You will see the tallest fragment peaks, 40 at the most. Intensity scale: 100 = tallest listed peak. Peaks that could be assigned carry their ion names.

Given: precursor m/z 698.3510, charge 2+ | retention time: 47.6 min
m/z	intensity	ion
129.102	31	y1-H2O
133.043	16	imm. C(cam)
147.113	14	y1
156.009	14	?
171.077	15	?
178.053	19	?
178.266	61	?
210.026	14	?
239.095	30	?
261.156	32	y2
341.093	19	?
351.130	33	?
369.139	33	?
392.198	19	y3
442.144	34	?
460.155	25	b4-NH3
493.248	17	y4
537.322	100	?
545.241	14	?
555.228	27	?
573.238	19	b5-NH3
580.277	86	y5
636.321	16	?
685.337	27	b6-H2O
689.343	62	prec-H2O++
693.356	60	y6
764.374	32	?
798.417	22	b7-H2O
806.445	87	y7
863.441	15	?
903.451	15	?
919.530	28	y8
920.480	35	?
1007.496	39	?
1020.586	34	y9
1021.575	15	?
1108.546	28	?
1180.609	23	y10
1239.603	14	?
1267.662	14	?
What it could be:
#1 QSC[Carbamidomethyl]TILISTMNK, probability 99%
Calculated mass: 1394.6898 Da; Share of listed intensity explained: 49%; Bond coverage: 10 of 11; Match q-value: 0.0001; Source protein: Dynactin subunit 1 (Dctn1, O08788); Residues: 891-902; Protein's organism: Mus musculus; Observed mass: 1394.687 Da; Stretches of unproven order: Q1-S2
Probable second peptide in the scan: SAMTSGVQSVMGSR (2+), giving 764.374 = y7 | 863.441 = y8 | 1007.496 = y10 | 1108.546 = y11

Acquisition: Material from Mus musculus was analysed. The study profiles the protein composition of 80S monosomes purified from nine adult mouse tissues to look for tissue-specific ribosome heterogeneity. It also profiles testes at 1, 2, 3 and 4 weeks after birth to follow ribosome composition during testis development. Sample details: material: brain; time: adult; extract: 80S ribosome (monosome) proteins. Proteins were proteolysed with trypsin. The fragmentation method was HCD, and the measurements were made on Orbitrap Fusion Lumos.